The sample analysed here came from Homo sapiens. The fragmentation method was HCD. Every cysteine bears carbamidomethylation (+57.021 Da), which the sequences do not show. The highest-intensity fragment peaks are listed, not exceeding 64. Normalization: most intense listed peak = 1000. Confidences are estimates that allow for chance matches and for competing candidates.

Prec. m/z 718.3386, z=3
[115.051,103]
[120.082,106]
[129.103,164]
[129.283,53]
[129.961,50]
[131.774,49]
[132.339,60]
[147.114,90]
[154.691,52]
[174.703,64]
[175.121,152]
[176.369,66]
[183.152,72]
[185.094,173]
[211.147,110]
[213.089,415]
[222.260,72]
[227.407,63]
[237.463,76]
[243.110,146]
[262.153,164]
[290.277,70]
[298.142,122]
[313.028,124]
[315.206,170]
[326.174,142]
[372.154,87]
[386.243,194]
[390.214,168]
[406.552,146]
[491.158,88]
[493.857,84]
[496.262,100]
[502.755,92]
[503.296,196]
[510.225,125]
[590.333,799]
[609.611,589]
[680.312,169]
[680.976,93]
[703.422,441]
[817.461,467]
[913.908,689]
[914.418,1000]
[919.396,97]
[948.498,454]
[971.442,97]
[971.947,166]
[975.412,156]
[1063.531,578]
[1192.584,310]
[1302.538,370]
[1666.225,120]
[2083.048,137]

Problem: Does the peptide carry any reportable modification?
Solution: None.

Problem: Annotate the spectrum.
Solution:
175.12: y1
262.15: y2
390.21: y3
503.30: y4
590.33: y5
703.42: y6
817.46: y7
948.50: y8
1063.53: y9
1192.58: y10
185.09: b2
243.11: internal GGQ
372.15: internal GGQE

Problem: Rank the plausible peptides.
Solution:
  PSMTSSKGGQEDMNLSLQSR 90%

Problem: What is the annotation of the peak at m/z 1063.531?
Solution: The m/z 1063.531 peak is y9, meaning the last 9 residues (DMNLSLQSR), charge 1+.

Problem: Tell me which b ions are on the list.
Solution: b2.